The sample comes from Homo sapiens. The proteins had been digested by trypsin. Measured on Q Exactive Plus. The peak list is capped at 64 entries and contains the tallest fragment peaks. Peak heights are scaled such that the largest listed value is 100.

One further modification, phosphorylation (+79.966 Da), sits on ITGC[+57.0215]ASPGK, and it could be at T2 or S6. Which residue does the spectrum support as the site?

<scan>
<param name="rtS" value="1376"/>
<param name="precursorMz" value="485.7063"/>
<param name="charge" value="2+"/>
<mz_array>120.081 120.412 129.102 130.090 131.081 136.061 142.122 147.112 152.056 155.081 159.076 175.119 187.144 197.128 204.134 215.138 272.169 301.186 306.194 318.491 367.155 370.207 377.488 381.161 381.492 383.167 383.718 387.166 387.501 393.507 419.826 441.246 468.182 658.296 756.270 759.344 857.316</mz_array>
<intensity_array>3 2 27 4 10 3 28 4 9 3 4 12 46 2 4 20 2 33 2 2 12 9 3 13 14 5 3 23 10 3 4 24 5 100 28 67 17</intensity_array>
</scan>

S6 is the modified position, so the peptide reads ITGC[+57.0215]AS[+79.9663]PGK. b2 at 215.138, y4 at 468.182 and y7 at 756.270: consistent with S6, not with T2.

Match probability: 0.99
Matched peaks:
y1-H2O 129.102
internal TG-CO 131.081
y1 147.112
internal PG 155.081
internal TG 159.076
a2 187.144
b2-H2O 197.128
y2 204.134
b2 215.138
y3 301.186
y4-H3PO4 370.207
y5-H3PO4 441.246
y4 468.182
y7-H3PO4 658.296
y7 756.270
y8-H3PO4 759.344
y8 857.316